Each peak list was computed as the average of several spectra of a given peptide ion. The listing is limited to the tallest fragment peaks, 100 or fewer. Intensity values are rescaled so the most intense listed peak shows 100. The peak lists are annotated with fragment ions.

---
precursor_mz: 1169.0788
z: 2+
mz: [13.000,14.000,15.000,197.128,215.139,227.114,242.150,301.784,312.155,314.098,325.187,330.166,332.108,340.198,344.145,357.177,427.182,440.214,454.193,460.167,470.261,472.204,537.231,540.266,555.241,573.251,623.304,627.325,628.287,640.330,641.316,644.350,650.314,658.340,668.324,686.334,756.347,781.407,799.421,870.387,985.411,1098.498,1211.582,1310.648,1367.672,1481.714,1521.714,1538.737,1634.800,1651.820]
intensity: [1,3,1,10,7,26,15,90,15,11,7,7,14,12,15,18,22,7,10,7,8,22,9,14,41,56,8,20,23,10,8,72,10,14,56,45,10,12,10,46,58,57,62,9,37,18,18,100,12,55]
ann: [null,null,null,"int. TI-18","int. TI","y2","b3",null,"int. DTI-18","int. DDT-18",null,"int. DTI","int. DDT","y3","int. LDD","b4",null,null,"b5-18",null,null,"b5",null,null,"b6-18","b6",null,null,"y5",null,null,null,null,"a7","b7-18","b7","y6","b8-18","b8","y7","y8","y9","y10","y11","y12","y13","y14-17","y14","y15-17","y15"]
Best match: GALDDTIIGNGVIIDNQC(+57.02)QIAH
Assignment confidence: firm
Alternatives: none found
Modifications: carbamidomethylation on C18
Formula: C98H161N29O35S
Calculated monoisotopic mass: 2336.1431 Da
Intensity explained: 76%
Species: Escherichia coli
Order not shown by the fragments: G1-L3, C18-Q19, A21-H22

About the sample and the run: Sample source (organism): Escherichia coli. The experiment used HCD for fragmentation.